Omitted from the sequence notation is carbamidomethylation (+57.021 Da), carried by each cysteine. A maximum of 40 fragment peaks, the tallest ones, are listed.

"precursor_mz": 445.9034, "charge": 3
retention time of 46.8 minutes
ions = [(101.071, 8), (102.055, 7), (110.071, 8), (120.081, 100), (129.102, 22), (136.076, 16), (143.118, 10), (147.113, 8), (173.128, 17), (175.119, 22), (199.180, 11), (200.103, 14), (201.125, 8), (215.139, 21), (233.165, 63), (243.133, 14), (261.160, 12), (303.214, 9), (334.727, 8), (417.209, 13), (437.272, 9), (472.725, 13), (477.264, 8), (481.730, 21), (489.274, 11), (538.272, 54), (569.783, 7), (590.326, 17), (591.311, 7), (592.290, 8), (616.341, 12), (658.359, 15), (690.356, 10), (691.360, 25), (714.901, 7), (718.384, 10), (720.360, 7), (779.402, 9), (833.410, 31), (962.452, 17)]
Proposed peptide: FILEDQTGKER
Reliability: 99%
Theoretical neutral mass: 1334.6830 Da
Mass error: +4.0 ppm
Bond coverage: 7 of 10
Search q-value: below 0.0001
Measured neutral mass: 1334.688 Da
Explained peaks:
101.071  immonium Q
102.055  immonium E
120.081  immonium F
175.119  y1
215.139  int(LE-CO)
233.165  a2
243.133  int(LE)
261.160  b2
417.209  y7²⁺
472.725  y8-H2O²⁺
481.730  y8²⁺
489.274  y4
538.272  y9²⁺
590.326  y5
718.384  y6
833.410  y7
962.452  y8

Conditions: The protease here was trypsin. Fragmentation was carried out by HCD, with Orbitrap Exploris 480 as the instrument.